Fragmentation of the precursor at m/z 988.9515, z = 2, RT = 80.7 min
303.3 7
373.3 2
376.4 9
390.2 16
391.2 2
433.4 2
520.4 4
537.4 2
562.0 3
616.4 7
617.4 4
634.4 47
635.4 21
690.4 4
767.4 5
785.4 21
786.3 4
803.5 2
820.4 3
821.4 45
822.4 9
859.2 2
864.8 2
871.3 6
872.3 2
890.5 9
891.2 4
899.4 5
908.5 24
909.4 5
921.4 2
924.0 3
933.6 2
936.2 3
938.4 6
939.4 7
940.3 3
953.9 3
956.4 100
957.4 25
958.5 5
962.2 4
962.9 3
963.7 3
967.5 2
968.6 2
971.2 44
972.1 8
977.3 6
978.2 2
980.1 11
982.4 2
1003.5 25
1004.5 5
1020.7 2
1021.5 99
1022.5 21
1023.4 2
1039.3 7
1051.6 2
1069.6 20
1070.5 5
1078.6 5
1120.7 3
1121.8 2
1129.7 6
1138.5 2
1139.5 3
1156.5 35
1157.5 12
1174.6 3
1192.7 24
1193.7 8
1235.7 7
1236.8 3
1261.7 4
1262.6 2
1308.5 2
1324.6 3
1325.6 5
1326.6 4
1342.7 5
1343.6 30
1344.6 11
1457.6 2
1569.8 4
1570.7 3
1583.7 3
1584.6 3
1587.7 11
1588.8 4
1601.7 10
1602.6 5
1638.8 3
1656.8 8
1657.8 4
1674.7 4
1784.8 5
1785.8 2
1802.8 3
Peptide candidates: {"[TMTpro]-AGSDGESIGNC[Trioxidation]PFSQR": 0.90}
Elemental formula: C73[13C]7H126N22[15N]2O32S
Mass error: +0.9 ppm
Explained intensity: 80%
Precursor neutral mass: 1975.888 Da
Residues whose order the peaks leave open: G2-S3, G5-E6
Peak identities: 956.4 (y8+) | 1021.5 (b8+) | 634.4 (y5+) | 821.4 (b6+) | 1156.5 (y10+) | 1343.6 (b11+) | 957.4 (y8+ isotope) | 1003.5 (b8-H2O+) | 1192.7 (b10+) | 908.5 (b7+) | 785.4 (y6+) | 1022.5 (b8+ isotope) | 635.4 (b4+) | 1069.6 (y9+) | 390.2 (y3+) | 1157.5 (y10+ isotope) | 1587.7 (b13+) | 980.1 (parent-H2O++) | 1344.6 (b11+ isotope) | 1601.7 (y15+) | 376.4 (b1+) | 822.4 (b6+ isotope) | 890.5 (b7-H2O+) | 1656.8 (b14-H2O+) | 1193.7 (b10+ isotope) | 939.4 (y8-NH3+) | 303.3 (y2+) | 616.4 (y5-H2O+) | 938.4 (y8-H2O+) | 1078.6 (b9+) | 1342.7 (y12+) | 899.4 (y7+) | 767.4 (y6-H2O+) | 1784.8 (b15-H2O+) | 1070.5 (y9+ isotope) | 909.4 (b7+ isotope) | 1004.5 (b8-H2O+ isotope) | 1602.6 (y15+ isotope) | 1569.8 (b13-H2O+) | 1674.7 (b14+) | 786.3 (y6+ isotope) | 1588.8 (b13+ isotope) | 520.4 (b3+) | 940.3 (y8-NH3+ isotope) | 1139.5 (y10-NH3+) | 1802.8 (b15+) | 1174.6 (b10-H2O+) | 1584.6 (y15-NH3+) | 1324.6 (y12-H2O+) | 1583.7 (y15-H2O+) | 373.3 (y3-NH3+) | 391.2 (y3+ isotope) | 537.4 (y4+) | 803.5 (b6-H2O+) | 1051.6 (y9-H2O+)

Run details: Sample organism: Rattus norvegicus. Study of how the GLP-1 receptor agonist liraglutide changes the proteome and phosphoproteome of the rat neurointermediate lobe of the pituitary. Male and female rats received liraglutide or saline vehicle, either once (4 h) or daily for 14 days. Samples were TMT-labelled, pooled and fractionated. The sample: material: neurointermediate lobe of pituitary; strain: Sprague Dawley; fraction: 12. Digestion protease: trypsin. Fragment spectra were generated by CID and measured on Orbitrap Fusion Lumos. Expect fragment mass errors of up to 0.5 m/z.